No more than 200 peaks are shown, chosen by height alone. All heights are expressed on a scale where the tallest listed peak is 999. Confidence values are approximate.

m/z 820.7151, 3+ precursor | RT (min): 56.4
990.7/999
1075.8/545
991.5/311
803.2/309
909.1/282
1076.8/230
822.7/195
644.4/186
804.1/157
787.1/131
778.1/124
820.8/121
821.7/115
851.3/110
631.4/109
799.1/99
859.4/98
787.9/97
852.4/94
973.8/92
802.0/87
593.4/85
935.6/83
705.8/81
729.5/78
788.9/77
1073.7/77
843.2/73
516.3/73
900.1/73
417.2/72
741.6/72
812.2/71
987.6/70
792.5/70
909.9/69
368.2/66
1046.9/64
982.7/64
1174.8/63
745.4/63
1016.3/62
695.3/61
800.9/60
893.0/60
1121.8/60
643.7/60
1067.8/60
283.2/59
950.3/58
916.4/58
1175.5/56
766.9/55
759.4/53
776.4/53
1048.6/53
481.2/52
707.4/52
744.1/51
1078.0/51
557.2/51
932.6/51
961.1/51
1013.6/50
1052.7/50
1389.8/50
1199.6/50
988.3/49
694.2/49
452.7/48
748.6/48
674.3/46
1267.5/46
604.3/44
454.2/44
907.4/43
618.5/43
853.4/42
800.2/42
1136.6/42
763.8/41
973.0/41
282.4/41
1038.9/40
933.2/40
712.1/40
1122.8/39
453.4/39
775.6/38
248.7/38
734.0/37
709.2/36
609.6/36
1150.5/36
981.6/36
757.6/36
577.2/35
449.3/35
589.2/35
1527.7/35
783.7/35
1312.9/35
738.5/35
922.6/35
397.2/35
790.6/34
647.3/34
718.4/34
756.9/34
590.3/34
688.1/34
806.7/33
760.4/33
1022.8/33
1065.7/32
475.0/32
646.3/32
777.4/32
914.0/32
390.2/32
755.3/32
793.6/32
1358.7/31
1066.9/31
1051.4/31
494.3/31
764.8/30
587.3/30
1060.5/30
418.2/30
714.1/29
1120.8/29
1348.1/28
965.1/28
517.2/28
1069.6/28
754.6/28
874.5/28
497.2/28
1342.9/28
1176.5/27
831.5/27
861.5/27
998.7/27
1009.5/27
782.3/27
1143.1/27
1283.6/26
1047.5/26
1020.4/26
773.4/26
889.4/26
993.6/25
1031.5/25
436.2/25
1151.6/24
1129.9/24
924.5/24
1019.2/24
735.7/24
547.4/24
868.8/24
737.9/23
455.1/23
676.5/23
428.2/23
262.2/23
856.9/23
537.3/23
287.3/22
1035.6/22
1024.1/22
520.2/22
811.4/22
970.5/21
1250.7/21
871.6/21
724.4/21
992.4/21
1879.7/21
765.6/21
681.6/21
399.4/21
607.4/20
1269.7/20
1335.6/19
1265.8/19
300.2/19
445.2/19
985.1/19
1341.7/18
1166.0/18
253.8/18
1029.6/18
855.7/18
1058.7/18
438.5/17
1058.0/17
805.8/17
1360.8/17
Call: YFGIYDEGKTPSDQDLDVQNR
Reliability: very high, 99%
PTMs: none
Molecular formula: C107H158N28O39
Calculated monoisotopic mass: 2459.1241 Da
Mass error: -0.3 ppm
Bonds covered: 12 of 20
Order not shown by the fragments: Y1-F2, G8-S12, D15-L16, Q19-R21
Annotated peaks:
368.2	b3
417.2	y3
481.2	b4
516.3	y4
517.2	y4+i
631.4	y5
644.4	b5
759.4	b6
760.4	b6+i
778.1	y14-H2O^2
787.1	y14^2
851.3	y15^2
859.4	y7
909.1	y16^2
987.6	y8
990.7	y17^2
1075.8	y19^2
1358.7	b12

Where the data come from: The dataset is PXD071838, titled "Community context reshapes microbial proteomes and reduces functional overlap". The peptides come from proteins digested with trypsin. Fragmentation by CID. Fragment masses are of low resolution, good to about 0.5 m/z.